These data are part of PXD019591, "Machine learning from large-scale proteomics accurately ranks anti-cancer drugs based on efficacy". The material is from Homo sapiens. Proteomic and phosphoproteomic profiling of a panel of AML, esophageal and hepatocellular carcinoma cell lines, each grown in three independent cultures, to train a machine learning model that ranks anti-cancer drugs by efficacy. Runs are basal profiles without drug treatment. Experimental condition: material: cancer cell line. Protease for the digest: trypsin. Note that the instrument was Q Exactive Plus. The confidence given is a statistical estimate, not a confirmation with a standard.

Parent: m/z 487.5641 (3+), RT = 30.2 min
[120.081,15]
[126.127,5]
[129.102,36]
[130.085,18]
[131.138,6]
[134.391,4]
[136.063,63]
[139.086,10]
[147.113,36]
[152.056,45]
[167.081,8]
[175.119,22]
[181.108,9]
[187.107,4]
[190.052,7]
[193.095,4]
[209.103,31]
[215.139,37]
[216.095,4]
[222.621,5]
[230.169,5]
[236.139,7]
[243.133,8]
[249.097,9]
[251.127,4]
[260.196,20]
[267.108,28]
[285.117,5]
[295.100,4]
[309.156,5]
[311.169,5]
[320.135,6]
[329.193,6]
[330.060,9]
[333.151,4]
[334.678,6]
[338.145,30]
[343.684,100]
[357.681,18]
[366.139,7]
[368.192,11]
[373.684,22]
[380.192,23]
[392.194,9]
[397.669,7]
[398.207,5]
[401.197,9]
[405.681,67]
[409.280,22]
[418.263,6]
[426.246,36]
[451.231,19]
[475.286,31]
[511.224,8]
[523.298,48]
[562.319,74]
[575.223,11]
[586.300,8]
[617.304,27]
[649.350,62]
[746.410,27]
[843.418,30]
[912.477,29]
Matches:
- IEHAPS(+79.97)PSSGGTLK (prob. 99%)
Mods: phosphorylation on S6; Formula: C59H98N17O24P; Theoretical neutral mass: 1459.6708 Da; Share of listed intensity explained: 42%; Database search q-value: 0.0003; Residues the ladder does not order: I1-E2, P5-S6, G11-T12
Assignments: 129.10 y1-H2O, 130.09 y1-NH3, 147.11 y1, 215.14 a2, 243.13 b2, 260.20 y2, 309.16 b6-H3PO4 2+, 320.14 internal EHA-H2O, 338.15 internal EHA, 357.68 b7-H3PO4 2+, 380.19 b3, 397.67 b7-H2O 2+, 401.20 b8-H3PO4 2+, 418.26 y4, 451.23 b4, 475.29 y5, 562.32 y6, 617.30 b6-H3PO4, 649.35 y7, 746.41 y8, 912.48 y10-H3PO4